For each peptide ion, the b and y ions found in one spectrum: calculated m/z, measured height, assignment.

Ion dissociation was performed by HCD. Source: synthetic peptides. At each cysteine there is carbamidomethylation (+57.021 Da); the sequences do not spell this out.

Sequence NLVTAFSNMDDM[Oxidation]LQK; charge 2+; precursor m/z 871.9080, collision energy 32
147.113 9 y1
228.134 100 b2
275.171 9 y2
327.203 69 b3
388.255 8 y3
428.250 12 b4
499.287 6 b5
535.291 16 y4
622.768 1 y10²⁺
646.356 3 b6
650.318 13 y5
765.345 14 y6
896.385 12 y7
1010.428 14 y8
1097.460 37 y9
1244.529 33 y10
1315.566 20 y11
1416.613 39 y12
1515.682 7 y13

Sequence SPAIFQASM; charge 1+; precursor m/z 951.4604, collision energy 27
150.058 3 y1
185.092 10 b2
237.090 7 y2
256.129 100 b3
308.127 5 y3
369.213 85 b4
436.186 17 y4
516.282 64 b5
583.254 31 y5
644.340 55 b6
696.339 7 y6
715.377 68 b7
767.376 4 y7
802.409 15 b8
864.428 4 y8

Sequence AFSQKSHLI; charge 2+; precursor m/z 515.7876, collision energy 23
132.102 2 y1
219.113 26 b2
245.186 18 y2
306.145 4 b3
363.219 1 y6²⁺
382.245 4 y3
393.698 30 b7²⁺
406.735 46 y7²⁺
434.203 3 b4
450.240 100 b8²⁺
469.277 8 y4
480.269 16 y8²⁺
562.298 2 b5
597.372 10 y5
649.330 2 b6
725.430 7 y6
786.389 30 b7
812.462 54 y7
899.473 3 b8

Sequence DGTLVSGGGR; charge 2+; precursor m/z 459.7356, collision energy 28
173.056 3 b2
175.119 7 y1
232.140 1 y2
274.103 21 b3
289.162 2 y3
346.183 18 y4
387.187 16 b4
433.215 100 y5
486.256 6 b5
532.284 81 y6
645.368 24 y7